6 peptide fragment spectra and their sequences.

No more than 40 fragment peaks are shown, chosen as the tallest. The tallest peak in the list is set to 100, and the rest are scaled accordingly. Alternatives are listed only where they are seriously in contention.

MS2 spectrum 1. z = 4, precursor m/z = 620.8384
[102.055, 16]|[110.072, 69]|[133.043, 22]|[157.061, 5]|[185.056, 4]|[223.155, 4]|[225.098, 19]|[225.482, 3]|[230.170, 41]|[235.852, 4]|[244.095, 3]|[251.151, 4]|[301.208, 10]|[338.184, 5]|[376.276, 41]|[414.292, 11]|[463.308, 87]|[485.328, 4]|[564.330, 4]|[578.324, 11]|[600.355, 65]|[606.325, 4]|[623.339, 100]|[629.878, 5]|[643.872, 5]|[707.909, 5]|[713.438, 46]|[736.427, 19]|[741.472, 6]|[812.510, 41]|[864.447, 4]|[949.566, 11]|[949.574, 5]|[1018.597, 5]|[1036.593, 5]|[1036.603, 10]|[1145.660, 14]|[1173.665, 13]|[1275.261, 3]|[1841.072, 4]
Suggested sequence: (tmt)-ALADLVHSHIQSNELC(cam)SK(tmt)
Confidence: 99%
Mods: a TMT 6/10/11-plex tag on the N-terminus, carbamidomethylation on C16 and a TMT 6/10/11-plex tag on K18
Formula: C101[13C]8H180N28[15N]2O33S
Calculated monoisotopic mass: 2479.3259 Da
Precursor mass error: -0.6 ppm
Matched intensity: 93%
Bonds covered: 15 of 17
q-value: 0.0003
Stretches of unproven order: S12-E14
Explained peaks: 376.276 y1 +K(tmt), 463.308 y2 +S, 623.339 y3 +C(cam), 736.427 y4 +L, 301.208 b1 +(tmt)-A, 414.292 b2 +L, 485.328 b3 +A, 600.355 b4 +D, 713.438 b5 +L, 812.510 b6 +V, 949.566 b7 +H, 1036.603 b8 +S, 1173.665 b9 +H, 643.872 b10(2+) +I, 707.909 b11(2+) +Q, 223.155 y2-H2O(2+), 1018.597 b8-H2O, 578.324 b9-H2O(2+), 864.447 b14-NH3(2+), 1145.660 a9, 225.098 int HS, 244.095 int NE, 251.151 int HI, 338.184 int SHI, 102.055 E immonium, 110.072 H immonium, 133.043 C(cam) immonium, 230.170 whole tag

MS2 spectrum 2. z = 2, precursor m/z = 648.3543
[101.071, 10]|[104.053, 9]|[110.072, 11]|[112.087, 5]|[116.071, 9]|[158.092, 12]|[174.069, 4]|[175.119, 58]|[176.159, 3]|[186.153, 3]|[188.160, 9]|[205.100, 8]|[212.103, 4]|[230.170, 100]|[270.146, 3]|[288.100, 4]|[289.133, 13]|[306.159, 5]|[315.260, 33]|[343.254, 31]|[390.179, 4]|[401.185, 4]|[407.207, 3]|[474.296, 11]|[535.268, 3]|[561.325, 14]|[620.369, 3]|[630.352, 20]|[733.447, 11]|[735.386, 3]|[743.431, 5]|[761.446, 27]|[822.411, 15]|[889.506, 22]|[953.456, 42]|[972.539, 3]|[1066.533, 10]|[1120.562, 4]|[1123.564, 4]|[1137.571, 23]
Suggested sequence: (tmt)-IMSSIQTMR
Confidence: 99%
Mods: a TMT 6/10/11-plex tag on the N-terminus
Formula: C51[13C]4H99N14[15N]O16S2
Calculated monoisotopic mass: 1294.6940 Da
Precursor mass error: +0.0 ppm
Matched intensity: 81%
Bonds covered: 7 of 8
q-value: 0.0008
Stretches of unproven order: S4-I5
Explained peaks: 175.119 y1 +R, 306.159 y2 +M, 407.207 y3 +T, 535.268 y4 +Q, 735.386 y6 +SI, 822.411 y7 +S, 953.456 y8 +M, 343.254 b1 +(tmt)-I, 474.296 b2 +M, 561.325 b3 +S, 761.446 b5 +SI, 889.506 b6 +Q, 158.092 y1-NH3, 289.133 y2-NH3, 390.179 y3-NH3, 630.352 b4-H2O, 743.431 b5-H2O, 972.539 b7-H2O, 315.260 a1, 733.447 a5, 101.071 Q immonium, 104.053 M immonium, 112.087 R-NH3 immonium, 230.170 whole tag

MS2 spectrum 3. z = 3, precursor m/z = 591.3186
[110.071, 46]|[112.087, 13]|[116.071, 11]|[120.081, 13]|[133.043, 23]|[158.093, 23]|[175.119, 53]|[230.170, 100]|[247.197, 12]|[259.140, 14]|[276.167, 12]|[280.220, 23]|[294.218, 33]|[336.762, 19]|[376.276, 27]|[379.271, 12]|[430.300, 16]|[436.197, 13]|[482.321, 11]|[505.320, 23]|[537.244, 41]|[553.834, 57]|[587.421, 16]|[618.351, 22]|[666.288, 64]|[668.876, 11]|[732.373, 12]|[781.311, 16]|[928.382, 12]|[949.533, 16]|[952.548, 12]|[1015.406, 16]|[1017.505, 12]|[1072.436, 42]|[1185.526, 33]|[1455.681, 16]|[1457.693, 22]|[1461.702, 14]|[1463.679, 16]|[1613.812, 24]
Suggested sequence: (tmt)-K(tmt)IGSFDETC(cam)TR
Confidence: 99%
Mods: a TMT 6/10/11-plex tag on the N-terminus, a TMT 6/10/11-plex tag on K1 and carbamidomethylation on C9
Formula: C70[13C]8H128N18[15N]2O24S
Calculated monoisotopic mass: 1770.9340 Da
Precursor mass error: -0.0 ppm
Matched intensity: 66%
Bonds covered: 10 of 10
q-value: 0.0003
Stretches of unproven order: none
Explained peaks: 175.119 y1 +R, 276.167 y2 +T, 436.197 y3 +C(cam), 537.244 y4 +T, 666.288 y5 +E, 781.311 y6 +D, 928.382 y7 +F, 1015.406 y8 +S, 1072.436 y9 +G, 1185.526 y10 +I, 587.421 b1 +(tmt)-K(tmt), 294.218 b1(2+), 379.271 b3(2+) +IG, 553.834 b6(2+) +SFD, 618.351 b7(2+) +E, 668.876 b8(2+) +T, 158.093 y1-NH3, 259.140 y2-NH3, 112.087 R-NH3 immonium, 120.081 F immonium, 133.043 C(cam) immonium, 230.170 whole tag

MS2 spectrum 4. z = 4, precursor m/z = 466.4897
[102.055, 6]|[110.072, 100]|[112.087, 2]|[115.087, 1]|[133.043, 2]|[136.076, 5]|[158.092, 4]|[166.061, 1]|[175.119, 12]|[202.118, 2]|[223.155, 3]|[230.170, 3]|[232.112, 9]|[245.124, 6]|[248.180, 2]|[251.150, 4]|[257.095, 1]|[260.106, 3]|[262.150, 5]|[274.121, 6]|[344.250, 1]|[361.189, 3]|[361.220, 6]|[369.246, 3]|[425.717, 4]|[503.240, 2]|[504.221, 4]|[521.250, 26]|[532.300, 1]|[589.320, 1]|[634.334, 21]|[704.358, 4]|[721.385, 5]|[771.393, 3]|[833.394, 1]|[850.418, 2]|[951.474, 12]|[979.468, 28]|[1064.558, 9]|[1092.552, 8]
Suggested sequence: (tmt)-RYGDEELHLC(cam)VSR
Confidence: 99%
Mods: a TMT 6/10/11-plex tag on the N-terminus and carbamidomethylation on C10
Formula: C76[13C]4H128N23[15N]O25S
Calculated monoisotopic mass: 1861.9308 Da
Precursor mass error: -0.6 ppm
Matched intensity: 95%
Bonds covered: 9 of 12
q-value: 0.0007
Stretches of unproven order: R1-D4
Explained peaks: 175.119 y1 +R, 262.150 y2 +S, 361.220 y3 +V, 521.250 y4 +C(cam), 634.334 y5 +L, 771.393 y6 +H, 721.385 b4, 850.418 b5 +E, 425.717 b5(2+), 979.468 b6 +E, 1092.552 b7 +L, 158.092 y1-NH3, 245.124 y2-NH3, 503.240 y4-H2O, 504.221 y4-NH3, 704.358 b4-NH3, 833.394 b5-NH3, 951.474 a6, 1064.558 a7, 223.155 int LH-CO, 232.112 int C(cam)V-CO, 251.150 int LH, 260.106 int C(cam)V, 274.121 int LC(cam), 102.055 E immonium, 110.072 H immonium, 112.087 R-NH3 immonium, 133.043 C(cam) immonium, 136.076 Y immonium, 230.170 whole tag

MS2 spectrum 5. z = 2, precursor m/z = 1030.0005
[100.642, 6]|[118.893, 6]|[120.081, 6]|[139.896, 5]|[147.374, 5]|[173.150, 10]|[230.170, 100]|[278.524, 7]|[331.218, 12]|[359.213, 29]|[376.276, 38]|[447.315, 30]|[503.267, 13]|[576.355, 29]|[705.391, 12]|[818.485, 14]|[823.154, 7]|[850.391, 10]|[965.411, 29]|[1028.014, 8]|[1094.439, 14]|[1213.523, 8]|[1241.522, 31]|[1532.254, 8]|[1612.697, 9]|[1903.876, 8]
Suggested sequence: (tmt)-EGSMSEDEFIEEAK(tmt)
Confidence: 99%
Mods: a TMT 6/10/11-plex tag on the N-terminus and a TMT 6/10/11-plex tag on K14
Formula: C82[13C]8H141N17[15N]2O33S
Calculated monoisotopic mass: 2057.9869 Da
Precursor mass error: -0.2 ppm
Matched intensity: 85%
Bonds covered: 10 of 13
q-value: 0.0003
Stretches of unproven order: G2-S3, M4-E6
Explained peaks: 376.276 y1 +K(tmt), 447.315 y2 +A, 576.355 y3 +E, 705.391 y4 +E, 818.485 y5 +I, 359.213 b1 +(tmt)-E, 503.267 b3 +GS, 850.391 b6 +MSE, 965.411 b7 +D, 1094.439 b8 +E, 1241.522 b9 +F, 1612.697 b12 +IEE, 331.218 a1, 1213.523 a9, 120.081 F immonium, 230.170 whole tag

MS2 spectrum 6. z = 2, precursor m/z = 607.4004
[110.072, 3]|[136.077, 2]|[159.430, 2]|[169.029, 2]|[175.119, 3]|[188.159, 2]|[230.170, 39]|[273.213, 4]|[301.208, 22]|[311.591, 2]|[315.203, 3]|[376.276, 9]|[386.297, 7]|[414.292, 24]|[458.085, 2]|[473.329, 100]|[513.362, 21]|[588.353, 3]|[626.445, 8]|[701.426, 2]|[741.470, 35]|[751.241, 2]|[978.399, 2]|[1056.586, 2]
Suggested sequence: (tmt)-AIVIDPK(tmt)
Confidence: 99%
Mods: a TMT 6/10/11-plex tag on the N-terminus and a TMT 6/10/11-plex tag on K7
Formula: C51[13C]8H102N10[15N]2O14
Calculated monoisotopic mass: 1212.7848 Da
Precursor mass error: +1.2 ppm
Matched intensity: 91%
Bonds covered: 6 of 6
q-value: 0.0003
Stretches of unproven order: none
Explained peaks: 376.276 y1 +K(tmt), 473.329 y2 +P, 588.353 y3 +D, 301.208 b1 +(tmt)-A, 414.292 b2 +I, 513.362 b3 +V, 626.445 b4 +I, 741.470 b5 +D, 273.213 a1, 386.297 a2, 230.170 whole tag

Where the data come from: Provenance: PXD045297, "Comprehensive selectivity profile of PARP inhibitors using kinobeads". The biological material was derived from Homo sapiens. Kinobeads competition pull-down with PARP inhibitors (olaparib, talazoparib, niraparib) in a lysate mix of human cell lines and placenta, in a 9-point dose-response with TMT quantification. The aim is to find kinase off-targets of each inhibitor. Lysate mix (HEK293, K-562, placenta, HepG2) incubated with kinobeads and inhibitor dose series (30 uM start, 5-fold dilution); TMT labelled, no offline fractionation, Orbitrap LC-MS/MS. The proteins underwent trypsin digestion.